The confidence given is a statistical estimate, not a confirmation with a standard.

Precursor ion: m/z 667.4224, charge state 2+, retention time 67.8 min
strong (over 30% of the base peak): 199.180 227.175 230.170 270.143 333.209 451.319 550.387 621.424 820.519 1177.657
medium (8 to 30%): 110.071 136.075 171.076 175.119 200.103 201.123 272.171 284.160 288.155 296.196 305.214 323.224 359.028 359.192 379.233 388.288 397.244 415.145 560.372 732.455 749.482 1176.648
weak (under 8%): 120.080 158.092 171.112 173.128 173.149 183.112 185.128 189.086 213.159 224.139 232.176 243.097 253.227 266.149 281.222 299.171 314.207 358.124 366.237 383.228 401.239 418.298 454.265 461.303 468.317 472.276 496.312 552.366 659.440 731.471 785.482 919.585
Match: LLSTVAQAVK(tmtpro) (confidence 99%)
Intensity explained: 59% | Bonds covered: 8 of 9 | Protein match: Protein disulfide-isomerase A5 (Pdia5, Q921X9) | Protein positions: 64-73 | Taxon: Mus musculus
Matched peaks: {"451.319": "y1", "550.387": "y2", "621.424": "y3", "270.143": "internal STV-H2O", "199.180": "a2", "820.519": "y5", "227.175": "b2", "305.214": "cleaved tag", "749.482": "y4", "397.244": "b4-H2O", "732.455": "y4-NH3", "200.103": "internal AQ", "171.076": "internal ST-H2O", "201.123": "internal LS", "288.155": "internal STV", "296.196": "b3-H2O", "359.192": "internal STVA", "314.207": "b3", "299.171": "internal VAQ", "919.585": "y6", "173.128": "internal LS-CO", "496.312": "b5-H2O", "731.471": "y4-H2O", "401.239": "internal LSTV", "189.086": "internal ST", "183.112": "internal LS-H2O", "171.112": "internal VA"}

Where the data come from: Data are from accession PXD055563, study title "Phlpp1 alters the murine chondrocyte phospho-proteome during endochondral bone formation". Derived from Mus musculus. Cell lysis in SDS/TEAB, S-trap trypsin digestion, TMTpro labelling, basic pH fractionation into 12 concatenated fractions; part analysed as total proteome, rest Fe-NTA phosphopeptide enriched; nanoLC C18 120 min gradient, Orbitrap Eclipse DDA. The enzyme used for digestion was trypsin.